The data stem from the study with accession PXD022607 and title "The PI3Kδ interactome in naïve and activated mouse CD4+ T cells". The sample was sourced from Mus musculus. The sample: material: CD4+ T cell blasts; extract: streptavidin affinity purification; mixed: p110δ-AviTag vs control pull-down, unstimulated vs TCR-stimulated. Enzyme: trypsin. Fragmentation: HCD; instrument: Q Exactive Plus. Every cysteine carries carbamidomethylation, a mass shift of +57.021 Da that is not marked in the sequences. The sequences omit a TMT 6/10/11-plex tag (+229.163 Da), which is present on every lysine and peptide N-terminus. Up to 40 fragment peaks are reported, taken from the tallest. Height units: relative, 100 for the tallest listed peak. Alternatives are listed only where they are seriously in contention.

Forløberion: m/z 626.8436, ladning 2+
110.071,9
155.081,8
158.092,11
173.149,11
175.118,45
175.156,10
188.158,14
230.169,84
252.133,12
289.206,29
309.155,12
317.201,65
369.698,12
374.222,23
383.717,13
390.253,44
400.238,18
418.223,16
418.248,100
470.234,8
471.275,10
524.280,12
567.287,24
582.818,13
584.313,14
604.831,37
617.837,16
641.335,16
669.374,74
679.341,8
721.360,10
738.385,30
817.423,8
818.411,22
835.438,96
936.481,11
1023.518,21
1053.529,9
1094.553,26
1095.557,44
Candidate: STPPGPPNTR
P(correct): 99%
Modifications: only the fixed ones; Formula: C51[13C]4H90N15[15N]O17; Error: -3.8 ppm; Intensity explained: 75%; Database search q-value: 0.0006; From protein: Zinc finger CCCH domain-containing protein 4 (Zc3h4, Q6ZPZ3); Species: Mus musculus; Order taken from the database: P6-T9
Peak annotations:
mz,ion
155.08,internal-PG
158.09,y1-NH3
175.12,y1
230.17,intact tag
252.13,internal-PPG
289.21,a1
309.16,internal-PPN
317.20,b1
369.70,y7²⁺
390.25,a2
400.24,b2-H2O
418.22,y8²⁺
418.25,b2
470.23,y4-NH3
567.29,y5-NH3
584.31,y5
617.84,parent-H2O²⁺
641.34,y6
669.37,b5
721.36,y7-NH3
738.39,y7
817.42,y8-H2O
818.41,y8-NH3
835.44,y8
936.48,y9